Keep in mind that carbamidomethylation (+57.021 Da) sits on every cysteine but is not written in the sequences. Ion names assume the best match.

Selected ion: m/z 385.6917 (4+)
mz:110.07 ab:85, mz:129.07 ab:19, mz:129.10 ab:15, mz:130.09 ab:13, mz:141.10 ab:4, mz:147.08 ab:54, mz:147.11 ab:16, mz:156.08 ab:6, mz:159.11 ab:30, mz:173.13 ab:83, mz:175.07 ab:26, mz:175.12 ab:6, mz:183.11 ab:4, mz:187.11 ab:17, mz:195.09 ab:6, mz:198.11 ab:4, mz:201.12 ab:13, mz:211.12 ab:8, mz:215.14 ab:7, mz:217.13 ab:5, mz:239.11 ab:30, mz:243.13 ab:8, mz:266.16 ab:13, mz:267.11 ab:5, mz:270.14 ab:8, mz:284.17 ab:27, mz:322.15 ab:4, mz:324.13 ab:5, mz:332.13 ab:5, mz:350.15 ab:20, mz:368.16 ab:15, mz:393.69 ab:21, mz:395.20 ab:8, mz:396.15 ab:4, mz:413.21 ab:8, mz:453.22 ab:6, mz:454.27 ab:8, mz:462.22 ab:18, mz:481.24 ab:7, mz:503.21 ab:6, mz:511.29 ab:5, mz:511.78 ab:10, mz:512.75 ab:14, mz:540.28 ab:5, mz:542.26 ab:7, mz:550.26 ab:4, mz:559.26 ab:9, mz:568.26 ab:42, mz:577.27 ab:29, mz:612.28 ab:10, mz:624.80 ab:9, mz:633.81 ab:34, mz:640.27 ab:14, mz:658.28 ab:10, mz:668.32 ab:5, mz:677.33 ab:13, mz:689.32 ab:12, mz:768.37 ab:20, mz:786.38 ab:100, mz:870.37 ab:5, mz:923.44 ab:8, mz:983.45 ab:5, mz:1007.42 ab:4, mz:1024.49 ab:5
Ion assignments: 110.07 is imm(H), 129.10 is y1-H2O, 130.09 is y1-NH3, 147.08 is SS-CO internal, 147.11 is y1, 159.11 is a2, 173.13 is SL-CO internal, 175.07 is SS internal, 183.11 is SL-H2O internal, 187.11 is b2, 198.11 is y3-H2O^2+, 201.12 is SL internal, 211.12 is TH-CO internal, 215.14 is LE-CO internal, 239.11 is TH internal, 243.13 is LE internal, 266.16 is y2-H2O, 267.11 is EH internal, 284.17 is y2, 350.15 is ETH-H2O internal, 368.16 is ETH internal, 393.69 is y6^2+, 395.20 is y3-H2O, 396.15 is EEH internal, 413.21 is y3, 453.22 is y7-H2O^2+, 462.22 is y7^2+, 481.24 is LETH internal, 503.21 is PFEE internal, 512.75 is y8^2+, 542.26 is y4, 568.26 is y9-H2O^2+, 577.27 is y9^2+, 624.80 is y10-H2O^2+, 633.81 is y10^2+, 640.27 is PFEEH internal, 668.32 is y11-H2O^2+, 677.33 is y11^2+, 689.32 is y5, 768.37 is y6-H2O, 786.38 is y6, 923.44 is y7, 1024.49 is y8
Putative IDs: {"VSSLETHPFEEHK": "99%"}
Modified residues: none
Elemental formula: C68H102N18O23
Monoisotopic mass: 1538.7365 Da
Precursor mass error: +0.8 ppm
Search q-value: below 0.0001
From protein: PAS domain-containing protein (GPY51_04735, A0A6L9JJW5)
Position in protein: 87-99
Species: Photorhabdus laumondii
Measured neutral mass: 1538.738 Da
Stretches of unproven order: V1-S2

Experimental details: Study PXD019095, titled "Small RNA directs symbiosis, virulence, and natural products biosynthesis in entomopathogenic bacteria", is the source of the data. This sample is of Photorhabdus laumondii origin. The peptides result from digestion with trypsin. MS used: Q Exactive.